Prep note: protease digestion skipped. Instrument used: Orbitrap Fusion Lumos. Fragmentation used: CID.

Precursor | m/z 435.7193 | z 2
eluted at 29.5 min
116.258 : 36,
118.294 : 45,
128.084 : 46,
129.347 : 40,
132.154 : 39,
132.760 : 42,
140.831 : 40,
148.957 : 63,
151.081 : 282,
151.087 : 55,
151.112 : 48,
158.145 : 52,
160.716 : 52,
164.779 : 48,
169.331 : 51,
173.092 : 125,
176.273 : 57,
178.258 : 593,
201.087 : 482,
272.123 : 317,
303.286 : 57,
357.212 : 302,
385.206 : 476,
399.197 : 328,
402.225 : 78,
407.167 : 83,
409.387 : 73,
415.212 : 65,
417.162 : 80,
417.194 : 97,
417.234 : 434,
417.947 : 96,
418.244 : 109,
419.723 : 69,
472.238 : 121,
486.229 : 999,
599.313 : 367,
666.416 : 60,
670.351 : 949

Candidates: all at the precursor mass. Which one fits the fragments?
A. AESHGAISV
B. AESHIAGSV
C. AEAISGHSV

C; AEAISGHSV. Totals of matched b and y ions: 2 for A, 2 for B and 8 for C.

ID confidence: confident, 99%
Peak identities:
- a2, 173.092
- b2, 201.087
- b3, 272.123
- a4, 357.212
- b4, 385.206
- y4, 399.197
- b5, 472.238
- y5, 486.229
- y6, 599.313
- y7, 670.351